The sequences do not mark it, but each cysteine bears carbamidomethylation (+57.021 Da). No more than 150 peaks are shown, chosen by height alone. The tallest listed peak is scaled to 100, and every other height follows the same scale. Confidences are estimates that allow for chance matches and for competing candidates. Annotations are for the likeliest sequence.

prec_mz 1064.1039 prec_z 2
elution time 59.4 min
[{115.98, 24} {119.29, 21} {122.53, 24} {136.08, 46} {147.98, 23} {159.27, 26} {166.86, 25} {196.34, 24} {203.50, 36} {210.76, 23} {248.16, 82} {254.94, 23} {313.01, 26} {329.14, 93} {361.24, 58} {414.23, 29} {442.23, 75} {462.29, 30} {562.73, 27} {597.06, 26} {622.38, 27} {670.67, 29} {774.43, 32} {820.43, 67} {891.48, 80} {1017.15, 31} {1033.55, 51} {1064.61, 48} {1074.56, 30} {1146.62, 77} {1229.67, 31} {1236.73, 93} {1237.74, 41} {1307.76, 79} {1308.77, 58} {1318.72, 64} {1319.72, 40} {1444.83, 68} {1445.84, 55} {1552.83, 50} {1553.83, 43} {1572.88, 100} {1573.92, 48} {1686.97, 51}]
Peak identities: 248.16 [y2 +TK], 361.24 [y3 +L], 462.29 [y4 +T], 1236.73 [y12], 1307.76 [y13 +A], 1444.83 [y14 +H], 1572.88 [y16 +GA], 329.14 [b4], 442.23 [b5 +L], 820.43 [b9], 891.48 [b10 +A], 1033.55 [b12 +AA], 1146.62 [b13 +I], 1318.72 [b15 +TA], 1552.83 [b17 +YA], 1229.67 [b14-H2O], 136.08 [imm. Y], 1237.74 [y12+i], 1308.77 [y13+i], 1319.72 [b15+i], 1445.84 [y14+i], 1553.83 [b17+i]
Leading candidate: [Acetyl]-ASAGLLGAHAAAITAYALTLTK [0.99]
Mods: acetylation on the N-terminus; Theoretical neutral mass: 2126.1736 Da; Error: +9.3 ppm; Bond coverage: 13 of 21; Residues the ladder does not order: A1-G4, G7-A8, T14-A15, Y16-A17, T21-K22

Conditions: Sample organism: Homo sapiens. The proteins had been digested by trypsin. Tandem mass spectra were obtained by HCD.